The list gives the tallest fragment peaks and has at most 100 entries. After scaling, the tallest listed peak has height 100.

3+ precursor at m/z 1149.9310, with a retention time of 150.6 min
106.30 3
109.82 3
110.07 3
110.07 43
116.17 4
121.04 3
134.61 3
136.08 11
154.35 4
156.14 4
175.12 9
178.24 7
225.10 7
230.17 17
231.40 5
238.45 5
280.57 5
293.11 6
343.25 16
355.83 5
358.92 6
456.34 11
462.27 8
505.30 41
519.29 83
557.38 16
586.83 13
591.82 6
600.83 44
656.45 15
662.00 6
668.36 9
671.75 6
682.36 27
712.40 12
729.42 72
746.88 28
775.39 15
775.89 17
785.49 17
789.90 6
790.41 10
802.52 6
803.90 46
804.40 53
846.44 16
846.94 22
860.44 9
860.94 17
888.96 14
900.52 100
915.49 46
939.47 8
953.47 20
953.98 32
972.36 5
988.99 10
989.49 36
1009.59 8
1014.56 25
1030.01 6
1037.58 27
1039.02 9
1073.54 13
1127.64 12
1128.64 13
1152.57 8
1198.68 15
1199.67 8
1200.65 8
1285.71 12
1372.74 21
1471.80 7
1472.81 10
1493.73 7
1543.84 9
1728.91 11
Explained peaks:
900.52 → b6+
519.29 → b7++
729.42 → y7+
804.40 → b12++ 13C
915.49 → y9+
803.90 → b12++
600.83 → b8++
110.07 → Imm-H
953.98 → b15++ 13C
746.88 → b10++
682.36 → b9++
1037.58 → b7+
1014.56 → y10+
1372.74 → y14+
953.47 → b15++
775.89 → b11++ 13C
860.94 → b13++ 13C
785.49 → b5+
230.17 → tag ion
343.25 → b1+
557.38 → b3+
1198.68 → y12+
656.45 → b4+
775.39 → b11++
888.96 → b14++
1128.64 → y11+ 13C
1127.64 → y11+
712.40 → y7-NH3+
1285.71 → y13+
136.08 → Imm-Y
1728.91 → y18+
456.34 → b2+
988.99 → b16++
1472.81 → y15+ 13C
860.44 → b13++
175.12 → y1+
1009.59 → a7+
1200.65 → b8+
462.27 → y4+
1471.80 → y15+
293.11 → YE internal
591.82 → b8-H2O++
First choice: [TMT6plex]-ILTVEDHYYEGGIGEAVSSALVGEPGITVSR [99%]
Modified residues: a TMT 6/10/11-plex tag on the N-terminus
Chemical formula: C150[13C]4H244N37[15N]O51
Monoisotopic mass: 3446.7772 Da
Mass error: -1.8 ppm
Explained intensity: 76%
Bond coverage: 25 of 30
Organism: Felis catus
Neutral mass: 3446.771 Da

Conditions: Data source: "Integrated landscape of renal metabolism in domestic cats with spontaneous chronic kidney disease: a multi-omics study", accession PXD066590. In terms of species, the sample is from Felis catus. The digestion used trypsin. Tandem mass spectra were obtained on Orbitrap Fusion Lumos.